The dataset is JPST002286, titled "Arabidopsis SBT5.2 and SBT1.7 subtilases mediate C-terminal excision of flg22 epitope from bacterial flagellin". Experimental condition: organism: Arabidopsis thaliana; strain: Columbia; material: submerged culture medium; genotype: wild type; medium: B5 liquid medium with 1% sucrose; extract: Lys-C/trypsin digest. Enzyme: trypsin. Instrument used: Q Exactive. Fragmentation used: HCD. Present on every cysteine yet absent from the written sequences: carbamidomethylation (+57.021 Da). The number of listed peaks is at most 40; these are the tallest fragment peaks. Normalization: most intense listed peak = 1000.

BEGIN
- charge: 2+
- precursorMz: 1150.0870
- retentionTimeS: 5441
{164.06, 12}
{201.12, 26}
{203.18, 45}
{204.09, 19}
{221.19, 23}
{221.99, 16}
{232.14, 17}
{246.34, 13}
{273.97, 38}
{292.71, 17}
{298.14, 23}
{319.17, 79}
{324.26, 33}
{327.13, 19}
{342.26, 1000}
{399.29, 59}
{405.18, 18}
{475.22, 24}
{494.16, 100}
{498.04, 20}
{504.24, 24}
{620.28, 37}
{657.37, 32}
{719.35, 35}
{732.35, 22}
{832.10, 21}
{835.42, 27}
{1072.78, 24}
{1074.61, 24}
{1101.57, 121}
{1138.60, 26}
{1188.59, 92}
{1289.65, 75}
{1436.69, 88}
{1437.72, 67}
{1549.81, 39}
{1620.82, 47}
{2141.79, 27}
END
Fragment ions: 319.17 (y3 +GSR), 620.28 (y5 +WD), 719.35 (y6 +V), 1101.57 (y10), 1188.59 (y11 +S), 1289.65 (y12 +T), 1436.69 (y13 +F), 1549.81 (y14 +L), 1620.82 (y15 +A), 298.14 (b3-H2O), 732.35 (b7-H2O), 201.12 (a2)
Top candidate: DISLSYALFTSPSVVVWDGSR [highly likely, 90%]
Molecular formula: C105H159N25O33
Calculated mass: 2298.1532 Da
Precursor error: +2.7 ppm
Intensity explained: 28%
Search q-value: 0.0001
Neutral mass: 2298.159 Da